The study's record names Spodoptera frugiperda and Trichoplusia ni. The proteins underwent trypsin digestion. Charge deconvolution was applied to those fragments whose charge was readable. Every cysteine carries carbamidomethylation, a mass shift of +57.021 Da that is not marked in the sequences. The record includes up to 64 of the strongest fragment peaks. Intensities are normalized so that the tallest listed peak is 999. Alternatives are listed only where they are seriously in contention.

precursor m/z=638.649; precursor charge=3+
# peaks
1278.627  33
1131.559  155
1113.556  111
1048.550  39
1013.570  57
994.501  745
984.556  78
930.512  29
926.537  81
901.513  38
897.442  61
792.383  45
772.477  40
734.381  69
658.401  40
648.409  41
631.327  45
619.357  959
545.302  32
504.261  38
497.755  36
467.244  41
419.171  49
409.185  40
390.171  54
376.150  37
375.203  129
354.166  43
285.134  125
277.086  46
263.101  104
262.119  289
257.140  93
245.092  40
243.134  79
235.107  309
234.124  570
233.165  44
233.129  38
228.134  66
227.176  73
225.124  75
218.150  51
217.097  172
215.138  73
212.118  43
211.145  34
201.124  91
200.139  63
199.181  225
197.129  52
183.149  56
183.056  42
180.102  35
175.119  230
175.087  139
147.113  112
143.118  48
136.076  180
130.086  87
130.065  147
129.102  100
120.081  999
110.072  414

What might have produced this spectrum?
NFFNIFHPYDPIAYR
Chance of being right: 99%
Competing matches: nothing close

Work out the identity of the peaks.
110.072 is immonium H; 120.081 is immonium F; 136.076 is immonium Y; 175.119 is y1; 183.149 is internal PI-CO; 200.139 is internal NI-CO; 211.145 is internal PI; 228.134 is internal NI; 234.124 is a2; 235.107 is internal AY; 245.092 is b2-NH3; 257.140 is internal FH-CO; 262.119 is b2; 285.134 is internal FH; 375.203 is internal FNI; 376.150 is internal PYD; 409.185 is b3; 497.755 is y8^2; 619.357 is y5; 734.381 is y6; 897.442 is y7; 994.501 is y8; 1113.556 is y9-H2O; 1131.559 is y9; 1278.627 is y10

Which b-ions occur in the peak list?
b2 and b3.